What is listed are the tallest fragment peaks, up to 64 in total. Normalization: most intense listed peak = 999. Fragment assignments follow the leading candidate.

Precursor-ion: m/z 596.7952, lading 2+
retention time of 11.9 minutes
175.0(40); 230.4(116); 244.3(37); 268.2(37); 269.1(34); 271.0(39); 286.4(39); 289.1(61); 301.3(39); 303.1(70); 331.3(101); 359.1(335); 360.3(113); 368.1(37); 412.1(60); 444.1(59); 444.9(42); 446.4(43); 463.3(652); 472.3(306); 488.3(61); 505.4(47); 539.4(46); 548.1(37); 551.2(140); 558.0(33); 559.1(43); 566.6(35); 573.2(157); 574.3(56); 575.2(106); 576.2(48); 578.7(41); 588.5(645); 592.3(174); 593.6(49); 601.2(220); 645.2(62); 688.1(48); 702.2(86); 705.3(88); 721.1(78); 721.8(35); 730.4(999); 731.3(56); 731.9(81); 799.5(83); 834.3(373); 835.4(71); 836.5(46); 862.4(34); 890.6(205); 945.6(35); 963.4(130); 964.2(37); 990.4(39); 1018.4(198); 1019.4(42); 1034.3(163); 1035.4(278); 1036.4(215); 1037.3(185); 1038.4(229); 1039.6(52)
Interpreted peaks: 730.4 = b4+, 463.3 = y3+, 834.3 = y6+, 359.1 = b1+, 472.3 = b2+, 601.2 = b3+, 890.6 = b5+, 1018.4 = b6+, 592.3 = y4+, 573.2 = a3+, 360.3 = b1+ iso1, 575.2 = y4-NH3+, 331.3 = a1+, 835.4 = y6+ iso1, 303.1 = y2+, 731.3 = b4+ iso1, 576.2 = y4-NH3+ iso1, 1019.4 = b6+ iso1, 175.0 = y1+, 862.4 = a5+
Sequence: [TMT6plex]-ELEEC[Carbamidomethyl]QR
ID confidence: 99%
Modified residues: a TMT 6/10/11-plex tag on the N-terminus and carbamidomethylation on C5 | Formula: C45[13C]4H82N13[15N]O18S | Theoretical neutral mass: 1191.5757 Da | Precursor mass error: +0.1 ppm | Share of listed intensity explained: 53% | Cleavages seen: 6 of 6 | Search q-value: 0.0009

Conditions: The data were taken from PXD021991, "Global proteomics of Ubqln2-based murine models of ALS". The study's record names Homo sapiens and Mus musculus. Protease for the digest: trypsin. The spectra were recorded with CID fragmentation. Fragment tolerance: 0.5 m/z.